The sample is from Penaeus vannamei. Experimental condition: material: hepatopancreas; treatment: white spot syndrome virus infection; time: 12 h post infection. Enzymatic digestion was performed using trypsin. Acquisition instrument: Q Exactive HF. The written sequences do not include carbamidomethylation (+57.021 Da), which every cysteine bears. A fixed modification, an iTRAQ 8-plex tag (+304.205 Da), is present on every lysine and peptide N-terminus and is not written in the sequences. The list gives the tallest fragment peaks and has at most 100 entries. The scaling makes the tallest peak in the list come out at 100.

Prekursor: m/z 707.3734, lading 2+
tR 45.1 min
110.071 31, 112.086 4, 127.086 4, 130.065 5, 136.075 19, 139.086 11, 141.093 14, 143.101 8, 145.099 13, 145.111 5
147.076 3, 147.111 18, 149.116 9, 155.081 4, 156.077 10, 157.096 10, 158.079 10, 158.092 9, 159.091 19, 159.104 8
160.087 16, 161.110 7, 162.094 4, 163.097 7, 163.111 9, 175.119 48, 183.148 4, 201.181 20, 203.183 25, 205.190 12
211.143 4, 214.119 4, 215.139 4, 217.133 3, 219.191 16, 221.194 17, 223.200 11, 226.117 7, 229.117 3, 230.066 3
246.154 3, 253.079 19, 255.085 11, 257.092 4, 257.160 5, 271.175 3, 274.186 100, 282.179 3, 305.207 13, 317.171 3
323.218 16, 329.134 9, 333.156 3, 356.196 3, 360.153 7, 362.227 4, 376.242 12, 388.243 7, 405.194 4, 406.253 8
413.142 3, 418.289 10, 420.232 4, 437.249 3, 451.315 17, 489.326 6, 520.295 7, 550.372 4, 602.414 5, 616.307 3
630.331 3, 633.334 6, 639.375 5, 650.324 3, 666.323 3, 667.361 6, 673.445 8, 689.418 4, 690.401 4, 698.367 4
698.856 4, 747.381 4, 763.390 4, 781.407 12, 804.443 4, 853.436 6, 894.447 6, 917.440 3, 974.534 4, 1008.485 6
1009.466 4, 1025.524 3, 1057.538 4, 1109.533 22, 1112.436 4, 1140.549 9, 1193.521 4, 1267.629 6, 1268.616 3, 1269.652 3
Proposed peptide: TNFNPFDVR
Reliability: secure
Other candidates: -
Bond coverage: 7 of 8; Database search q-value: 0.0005; From protein: Apple domain-containing protein (C7M84_021712, A0A3R7PF83); Species: Penaeus vannamei; Specificity: one end was not made by the enzyme
Ions assigned:
* 274.186 = y(2)
* 175.119 = y(1)
* 781.407 = b(4)
* 1140.549 = b(7)
* 158.092 = y(1)-NH3
* 406.253 = b(1)
* 360.153 = internal-PFD
* 520.295 = b(2)
* 633.334 = y(5)
* 1008.485 = y(8)
* 667.361 = b(3)
* 894.447 = y(7)
* 639.375 = a(3)
* 257.160 = y(2)-NH3
* 112.086 = R-NH3 immonium
* 698.367 = p-H2O(2+)
* 698.856 = p-NH3(2+)
* 747.381 = y(6)
* 763.390 = b(4)-H2O
* 317.171 = y(5)(2+)
* 1025.524 = b(6)
* 616.307 = y(5)-NH3